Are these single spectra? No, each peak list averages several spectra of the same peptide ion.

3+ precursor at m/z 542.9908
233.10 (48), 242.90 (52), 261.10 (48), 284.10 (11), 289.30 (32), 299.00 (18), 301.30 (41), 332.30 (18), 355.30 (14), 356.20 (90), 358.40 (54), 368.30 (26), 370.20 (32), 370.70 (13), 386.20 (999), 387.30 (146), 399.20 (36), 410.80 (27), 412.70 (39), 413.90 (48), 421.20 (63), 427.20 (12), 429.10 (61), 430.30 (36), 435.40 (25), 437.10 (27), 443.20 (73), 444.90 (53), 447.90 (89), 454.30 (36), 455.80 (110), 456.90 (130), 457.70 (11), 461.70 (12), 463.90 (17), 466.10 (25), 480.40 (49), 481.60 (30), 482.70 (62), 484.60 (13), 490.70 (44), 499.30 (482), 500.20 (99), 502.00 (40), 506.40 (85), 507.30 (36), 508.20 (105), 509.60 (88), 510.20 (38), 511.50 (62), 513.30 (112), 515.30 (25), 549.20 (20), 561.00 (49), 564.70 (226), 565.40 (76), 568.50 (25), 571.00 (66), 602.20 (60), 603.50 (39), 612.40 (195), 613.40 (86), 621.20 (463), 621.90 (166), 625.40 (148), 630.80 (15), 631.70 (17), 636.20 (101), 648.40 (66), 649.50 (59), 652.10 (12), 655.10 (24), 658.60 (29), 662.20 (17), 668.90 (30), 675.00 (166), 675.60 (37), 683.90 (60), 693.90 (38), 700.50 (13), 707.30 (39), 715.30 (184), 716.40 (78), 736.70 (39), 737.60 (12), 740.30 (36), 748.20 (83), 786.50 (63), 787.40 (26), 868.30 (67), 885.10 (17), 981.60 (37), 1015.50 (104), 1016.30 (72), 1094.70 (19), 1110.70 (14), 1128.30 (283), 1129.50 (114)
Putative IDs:
1. IFLDLIATQLLPNR (confident, 99%)
Formula: C76H127N19O20
Theoretical neutral mass: 1625.9505 Da
Share of listed intensity explained: 55%
Backbone bonds with an ion: 8 of 13
From protein: Superoxide dismutase 1 copper chaperone (ccs1, Q10357)
Protein positions: 104-117
Protein's organism: Schizosaccharomyces pombe
Residues whose order the peaks leave open: I1-F2, L3-L5, P12-R14
Peak assignments: a2 233.10, b2 261.10, b3-H2O 356.20, y3 386.20, y3 13C 387.30, y7(2+) 421.20, y8-H2O(2+) 447.90, y8(2+) 456.90, y4 499.30, y4 13C 500.20, b9(2+) 508.20, y9(2+) 513.30, b10(2+) 564.70, b5 602.20, y5 612.40, y5 13C 613.40, b11(2+) 621.20, y12-H2O(2+) 675.00, y12(2+) 683.90, b6 715.30, b6 13C 716.40, y6 740.30, b7 786.50, b7 13C 787.40, b9 1015.50

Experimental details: The sample was sourced from Schizosaccharomyces pombe. Method used for fragmentation: CID. Expect fragment mass errors of up to 0.5 m/z.